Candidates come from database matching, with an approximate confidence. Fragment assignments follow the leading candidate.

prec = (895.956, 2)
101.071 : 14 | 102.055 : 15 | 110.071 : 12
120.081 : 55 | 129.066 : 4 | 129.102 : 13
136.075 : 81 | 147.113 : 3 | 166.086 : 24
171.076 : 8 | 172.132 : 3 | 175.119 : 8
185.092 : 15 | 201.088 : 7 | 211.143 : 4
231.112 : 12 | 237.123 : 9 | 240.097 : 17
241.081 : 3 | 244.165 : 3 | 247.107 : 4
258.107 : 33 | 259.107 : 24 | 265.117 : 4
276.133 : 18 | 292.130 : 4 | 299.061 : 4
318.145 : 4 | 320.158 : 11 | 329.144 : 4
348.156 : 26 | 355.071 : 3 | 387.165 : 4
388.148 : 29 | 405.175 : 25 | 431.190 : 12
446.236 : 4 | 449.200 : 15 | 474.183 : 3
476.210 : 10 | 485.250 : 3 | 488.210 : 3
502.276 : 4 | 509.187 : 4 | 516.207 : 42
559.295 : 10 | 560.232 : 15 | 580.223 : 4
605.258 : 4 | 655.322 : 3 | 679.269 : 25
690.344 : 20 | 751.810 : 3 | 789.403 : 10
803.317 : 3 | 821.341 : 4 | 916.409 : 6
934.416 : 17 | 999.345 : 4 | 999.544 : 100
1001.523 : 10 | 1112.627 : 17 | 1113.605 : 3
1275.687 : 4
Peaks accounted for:
* 175.119 = y1
* 502.276 = y4
* 559.295 = y5
* 690.344 = y6
* 789.403 = y7
* 999.544 = y9
* 1112.627 = y10
* 1275.687 = y11
* 259.107 = b2
* 388.148 = b3
* 516.207 = b4
* 679.269 = b5
* 485.250 = y4-17
* 231.112 = a2
* 488.210 = a4
* 211.143 = int(LP)
* 240.097 = int(EQ-18)
* 258.107 = int(EQ)
* 292.130 = int(QY)
* 387.165 = int(FEQ-18)
* 405.175 = int(FEQ)
* 101.071 = imm. Q
* 102.055 = imm. E
* 120.081 = imm. F
* 136.075 = imm. Y
Likeliest peptide: (-17.03)-QFEQYLPLVMGPVMR 99%
Mods: cyclisation to pyroglutamate on the N-terminus | Formula: C83H127N19O21S2 | Matched intensity: 65% | Backbone bonds with an ion: 10 of 14 | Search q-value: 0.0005 | Organism: Drosophila melanogaster | Observed mass: 1789.897 Da | Order not fixed by the main ion series: Q1-F2, P7-L8, P12-M14

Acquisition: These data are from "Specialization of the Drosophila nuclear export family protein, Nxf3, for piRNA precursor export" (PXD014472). The biological source of the sample is Drosophila melanogaster. Sample conditions: strain: w1118; material: ovary; genotype: wild type (control); time: 3-5 days old; treatment: Nxf3 immunoprecipitation; extract: anti-Nxf3 immunoprecipitate, on-bead trypsin digest. Cleavage enzyme: trypsin. How were the spectra acquired? On Q Exactive HF, using HCD.